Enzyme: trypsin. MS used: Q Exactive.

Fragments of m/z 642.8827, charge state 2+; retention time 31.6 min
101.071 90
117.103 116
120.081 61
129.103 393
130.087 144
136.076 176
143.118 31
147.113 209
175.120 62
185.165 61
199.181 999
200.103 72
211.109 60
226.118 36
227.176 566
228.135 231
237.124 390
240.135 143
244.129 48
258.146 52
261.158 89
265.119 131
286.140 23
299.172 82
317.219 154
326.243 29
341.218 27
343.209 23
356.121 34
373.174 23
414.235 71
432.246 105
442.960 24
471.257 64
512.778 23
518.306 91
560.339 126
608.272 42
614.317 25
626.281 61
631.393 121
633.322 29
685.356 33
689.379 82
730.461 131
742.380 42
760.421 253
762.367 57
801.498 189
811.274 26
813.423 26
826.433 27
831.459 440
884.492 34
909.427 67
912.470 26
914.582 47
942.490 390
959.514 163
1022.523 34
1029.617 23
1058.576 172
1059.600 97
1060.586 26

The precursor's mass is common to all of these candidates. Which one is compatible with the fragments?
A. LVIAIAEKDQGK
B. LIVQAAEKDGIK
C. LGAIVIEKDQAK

Best fit: B
Count the b and y ions that match: 3 for A, 11 for B and 2 for C.

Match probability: 99%
Annotation:
147.113	y1
317.219	y3
432.246	y4
560.339	y5
689.379	y6
760.421	y7
831.459	y8
959.514	y9
1058.576	y10
227.176	b2
326.243	b3
129.103	y1-H2O
130.087	y1-NH3
414.235	y4-H2O
942.490	y9-NH3
471.257	y9-H2O²⁺
199.181	a2
200.103	internal QA
228.135	internal VQ
240.135	internal EK-H2O
244.129	internal KD
258.146	internal EK
286.140	internal DGI
299.172	internal VQA
341.218	internal IVQ
373.174	internal EKD
101.071	immonium Q